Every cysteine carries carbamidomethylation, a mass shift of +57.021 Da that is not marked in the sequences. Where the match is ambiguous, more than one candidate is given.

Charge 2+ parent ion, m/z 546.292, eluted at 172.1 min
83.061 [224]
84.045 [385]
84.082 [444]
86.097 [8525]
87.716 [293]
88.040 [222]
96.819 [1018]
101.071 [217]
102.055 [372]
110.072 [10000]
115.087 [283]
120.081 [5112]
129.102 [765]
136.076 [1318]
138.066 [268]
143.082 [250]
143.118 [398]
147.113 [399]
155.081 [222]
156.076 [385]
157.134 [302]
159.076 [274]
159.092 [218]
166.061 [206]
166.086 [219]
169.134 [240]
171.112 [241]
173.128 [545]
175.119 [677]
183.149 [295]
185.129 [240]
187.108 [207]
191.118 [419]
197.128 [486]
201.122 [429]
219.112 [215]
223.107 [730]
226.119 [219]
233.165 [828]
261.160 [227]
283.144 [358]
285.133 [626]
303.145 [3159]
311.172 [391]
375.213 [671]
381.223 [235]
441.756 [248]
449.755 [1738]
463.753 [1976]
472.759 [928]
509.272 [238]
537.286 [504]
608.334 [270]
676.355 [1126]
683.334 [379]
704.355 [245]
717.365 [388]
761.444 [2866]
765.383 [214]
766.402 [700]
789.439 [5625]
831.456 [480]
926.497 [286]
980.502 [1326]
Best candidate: AFRPFGIHF (prob. 95%)
PTMs: none
Explained intensity: 67%
Bonds covered: 5 of 8
Measured neutral mass: 1090.569 Da
Residues the ladder does not order: A1-F2, P4-G6
Assigned peaks:
- imm(L/I), 86.10
- imm(H), 110.07
- imm(F), 120.08
- int GI-CO, 143.12
- y1, 166.09
- int GI, 171.11
- a2, 191.12
- b2, 219.11
- y2-H2O, 285.13
- y2, 303.15
- b3, 375.21
- b8²⁺, 463.75
- precursor-H2O²⁺, 537.29
- b6, 676.36
- y6, 717.37
- a7, 761.44
- b7, 789.44
- b8, 926.50

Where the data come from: The sample: organism: Synechococcus; treatment: uninfected. Enzymatic digestion was performed using trypsin. Precursors were fragmented using HCD; instrument: Q Exactive.